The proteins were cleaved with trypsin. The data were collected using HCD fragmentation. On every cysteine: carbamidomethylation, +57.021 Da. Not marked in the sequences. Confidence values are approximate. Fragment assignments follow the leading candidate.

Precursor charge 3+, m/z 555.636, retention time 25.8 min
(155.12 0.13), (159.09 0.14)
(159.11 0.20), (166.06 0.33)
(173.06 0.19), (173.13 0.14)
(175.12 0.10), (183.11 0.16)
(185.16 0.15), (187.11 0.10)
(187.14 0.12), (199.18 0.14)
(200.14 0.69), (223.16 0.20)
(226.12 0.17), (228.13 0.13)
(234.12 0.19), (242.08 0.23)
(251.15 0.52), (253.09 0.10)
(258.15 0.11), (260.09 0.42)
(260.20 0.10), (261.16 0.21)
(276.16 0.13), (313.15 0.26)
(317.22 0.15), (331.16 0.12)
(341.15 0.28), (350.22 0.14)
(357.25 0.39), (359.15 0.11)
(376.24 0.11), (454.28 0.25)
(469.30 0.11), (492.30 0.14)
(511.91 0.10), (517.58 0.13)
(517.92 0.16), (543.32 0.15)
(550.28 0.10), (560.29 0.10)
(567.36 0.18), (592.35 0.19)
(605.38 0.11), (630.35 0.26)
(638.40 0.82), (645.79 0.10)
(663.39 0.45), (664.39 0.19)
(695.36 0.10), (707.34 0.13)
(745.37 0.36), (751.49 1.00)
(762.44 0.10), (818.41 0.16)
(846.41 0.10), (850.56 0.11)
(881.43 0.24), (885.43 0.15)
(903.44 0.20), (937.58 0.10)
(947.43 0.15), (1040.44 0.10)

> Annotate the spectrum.
y2 at 260.20, y3 at 357.25, y5 at 543.32, y6 at 630.35, y7 at 745.37, y8 at 846.41, y9 at 903.44, b3 at 350.22, b5 at 592.35, b6 at 663.39, b7 at 762.44, y9-H2O at 885.43, a2 at 185.16, int AVG at 228.13, int DSG-H2O at 242.08, int VGT at 258.15, int DSG at 260.09

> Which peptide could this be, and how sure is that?
1. LVHIEAVGTDSGEPLK (95%)

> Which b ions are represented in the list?
b3, b5, b6 and b7.

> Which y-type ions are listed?
y2, y3, y5, y6, y7, y8 and y9.

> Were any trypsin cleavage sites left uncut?
The peptide contains none.